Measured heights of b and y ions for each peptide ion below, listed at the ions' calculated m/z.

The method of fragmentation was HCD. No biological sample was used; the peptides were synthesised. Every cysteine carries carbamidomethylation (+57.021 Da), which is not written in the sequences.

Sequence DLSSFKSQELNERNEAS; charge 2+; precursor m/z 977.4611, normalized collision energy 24
229.118 90 b2+
316.150 67 b3+
403.182 47 b4+
420.173 13 y4+
550.251 135 b5+
576.274 205 y5+
678.346 80 b6+
702.839 248 y12++
705.316 109 y6+
765.378 136 b7+
767.878 120 b13++
776.374 187 y13++
819.359 216 y7+
819.890 294 y14++
824.900 127 b14++
863.406 520 y15++
889.421 573 b15++
893.436 92 b8+
919.948 791 y16++
924.940 999 b16++
932.443 225 y8+
1022.479 134 b9+
1061.486 195 y9+
1135.563 78 b10+
1189.544 136 y10+
1249.606 45 b11+
1276.576 539 y11+
1378.649 52 b12+
1404.671 144 y12+
1534.750 18 b13+
1551.740 22 y13+

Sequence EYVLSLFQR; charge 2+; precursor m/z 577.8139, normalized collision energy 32
175.119 74 y1+
293.113 394 b2+
303.178 56 y2+
325.685 1 y5++
382.227 12 y6++
392.182 104 b3+
450.246 216 y3+
505.266 8 b4+
563.330 235 y4+
592.298 3 b5+
650.362 999 y5+
763.446 869 y6+
862.515 444 y7+
1025.578 15 y8+

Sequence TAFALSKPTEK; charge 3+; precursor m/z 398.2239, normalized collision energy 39
147.113 138 y1+
173.092 188 b2+
237.632 16 y4++
276.155 159 y2+
301.679 7 y5++
320.160 39 b3+
345.195 22 y6++
377.203 172 y3+
391.198 9 b4+
401.737 42 y7++
437.256 21 y8++
474.256 999 y4+
602.351 101 y5+
689.383 246 y6+
802.467 102 y7+
873.504 64 y8+

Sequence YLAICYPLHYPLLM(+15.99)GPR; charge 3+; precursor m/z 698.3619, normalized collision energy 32
175.119 26 y1+
272.172 34 y2+
277.155 999 b2+
329.193 70 y3+
348.192 540 b3+
400.228 32 y7++
461.276 26 b4+
476.229 29 y4+
481.760 17 y8++
550.289 187 y9++
589.313 48 y5+
606.832 26 y10++
655.358 483 y11++
702.397 36 y6+
736.890 301 y12++
784.370 61 b6+
799.449 916 y7+
816.905 390 y13++
873.447 238 y14++
908.966 799 y15++
962.513 473 y8+
965.508 109 y16++
1099.572 243 y9+
1131.566 30 b9+
1212.656 88 y10+
1309.708 389 y11+
1472.772 47 y12+

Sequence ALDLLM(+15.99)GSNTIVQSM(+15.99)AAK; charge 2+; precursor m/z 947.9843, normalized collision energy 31
147.113 54 y1+
185.128 154 b2+
218.150 62 y2+
289.187 95 y3+
300.155 999 b3+
413.239 477 b4+
436.222 88 y4+
523.254 265 y5+
526.324 147 b5+
651.313 285 y6+
673.359 63 b6+
685.326 33 y13++
730.380 25 b7+
741.868 30 y14++
750.381 376 y7+
817.412 17 b8+
863.466 136 y8+
931.455 17 b9+
964.513 112 y9+
1032.503 30 b10+
1078.556 132 y10+
1145.587 12 b11+
1165.588 94 y11+
1222.610 414 y12+
1244.656 11 b12+
1369.645 240 y13+
1482.729 73 y14+

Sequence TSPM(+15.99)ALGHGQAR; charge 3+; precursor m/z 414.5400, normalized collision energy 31
175.119 151 y1+
189.087 451 b2+
246.156 51 y2+
284.651 226 y5++
313.162 150 y6++
369.704 196 y7++
374.215 73 y3+
405.222 455 y8++
431.236 645 y4+
478.740 529 y9++
527.267 999 y10++
568.295 187 y5+
570.783 55 y11++
625.316 674 y6+
738.401 260 y7+
809.438 455 y8+
956.473 57 y9+

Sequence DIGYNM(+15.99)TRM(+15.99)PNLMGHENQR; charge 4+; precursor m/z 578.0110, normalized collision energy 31
175.119 193 y1+
229.118 326 b2+
286.140 125 b3+
303.178 27 y2+
342.165 187 y5++
370.675 166 y6++
417.220 96 y3+
436.196 153 y7++
492.738 77 y8++
546.263 252 y4+
598.285 112 y10++
620.947 266 y15+++
675.301 187 y16+++
683.322 147 y5+
694.309 999 y17+++
740.343 552 y6+
800.378 87 y13++
871.384 249 y7+
882.387 43 b15++
930.917 75 y15++
984.468 72 y8+